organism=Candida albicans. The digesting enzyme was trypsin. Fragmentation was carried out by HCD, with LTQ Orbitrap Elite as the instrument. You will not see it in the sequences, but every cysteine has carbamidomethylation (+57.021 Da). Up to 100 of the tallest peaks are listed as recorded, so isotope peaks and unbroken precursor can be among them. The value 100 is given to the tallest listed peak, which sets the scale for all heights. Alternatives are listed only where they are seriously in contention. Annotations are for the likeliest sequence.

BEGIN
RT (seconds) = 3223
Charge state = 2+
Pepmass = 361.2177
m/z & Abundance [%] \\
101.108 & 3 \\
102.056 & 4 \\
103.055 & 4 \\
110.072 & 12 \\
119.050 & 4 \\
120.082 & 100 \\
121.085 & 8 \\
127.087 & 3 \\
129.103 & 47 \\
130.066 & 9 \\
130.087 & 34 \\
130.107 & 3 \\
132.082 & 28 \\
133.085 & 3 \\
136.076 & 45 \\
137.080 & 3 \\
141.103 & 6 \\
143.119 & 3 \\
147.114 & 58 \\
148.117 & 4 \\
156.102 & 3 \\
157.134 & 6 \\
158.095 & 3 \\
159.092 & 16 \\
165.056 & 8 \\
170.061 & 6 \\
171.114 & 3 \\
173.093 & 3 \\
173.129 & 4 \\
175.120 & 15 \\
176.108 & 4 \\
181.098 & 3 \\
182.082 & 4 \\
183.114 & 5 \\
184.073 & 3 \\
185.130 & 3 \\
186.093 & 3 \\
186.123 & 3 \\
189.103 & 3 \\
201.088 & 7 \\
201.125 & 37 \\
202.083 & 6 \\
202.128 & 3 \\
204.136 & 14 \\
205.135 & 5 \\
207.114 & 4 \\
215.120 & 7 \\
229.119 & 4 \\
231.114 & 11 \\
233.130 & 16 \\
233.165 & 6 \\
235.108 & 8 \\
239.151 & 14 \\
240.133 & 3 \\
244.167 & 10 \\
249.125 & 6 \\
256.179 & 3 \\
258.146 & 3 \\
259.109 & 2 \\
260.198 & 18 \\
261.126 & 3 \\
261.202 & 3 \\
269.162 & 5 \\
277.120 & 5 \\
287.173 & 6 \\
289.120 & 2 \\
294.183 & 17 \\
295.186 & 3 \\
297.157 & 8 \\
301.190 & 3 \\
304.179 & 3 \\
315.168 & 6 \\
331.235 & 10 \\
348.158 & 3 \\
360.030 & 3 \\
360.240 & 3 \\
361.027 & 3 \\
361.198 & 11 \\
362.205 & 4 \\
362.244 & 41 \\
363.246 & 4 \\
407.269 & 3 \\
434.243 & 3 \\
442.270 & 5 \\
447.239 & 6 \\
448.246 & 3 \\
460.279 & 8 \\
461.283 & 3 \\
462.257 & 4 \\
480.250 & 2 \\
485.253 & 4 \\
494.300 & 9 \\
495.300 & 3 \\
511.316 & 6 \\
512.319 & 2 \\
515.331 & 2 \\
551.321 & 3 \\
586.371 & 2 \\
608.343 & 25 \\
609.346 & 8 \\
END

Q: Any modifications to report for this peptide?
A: Negative.

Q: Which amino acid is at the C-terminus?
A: Lysine (K).

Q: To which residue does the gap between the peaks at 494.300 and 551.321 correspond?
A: The spacing comes out at 57.021. That corresponds to glycine (G), residue mass 57.021.

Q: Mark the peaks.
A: 147.114 = y1+ +K | 294.183 = y2+ +F | 407.269 = y3+ +L | 494.300 = y4+ +S | 551.321 = y5+ +G | 608.343 = y6+ +G | 171.114 = b2+ +IG | 315.168 = b4+ +GS | 129.103 = y1-H2O+ | 130.087 = y1-NH3+ | 297.157 = b4-H2O+ | 143.119 = a2+ | 287.173 = a4+ | 184.073 = internal GGS-H2O | 202.083 = internal GGS | 258.146 = internal GSL | 101.108 = immonium K | 120.082 = immonium F | 121.085 = immonium F 13C | 130.107 = y1-H2O+ 13C | 148.117 = y1+ 13C | 295.186 = y2+ 13C | 495.300 = y4+ 13C | 609.346 = y6+ 13C

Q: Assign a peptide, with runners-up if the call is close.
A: IGGSLFK
Match probability: 99%
Could also be: nothing close

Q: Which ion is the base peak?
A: Assignment for m/z 120.082: immonium F, i.e. the immonium ion of phenylalanine.

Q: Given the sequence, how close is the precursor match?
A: Referenced to the computed m/z of 361.2158, the error is +5.3 ppm.

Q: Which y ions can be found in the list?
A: y1, y2, y3, y4, y5 and y6.

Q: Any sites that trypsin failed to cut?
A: There are none.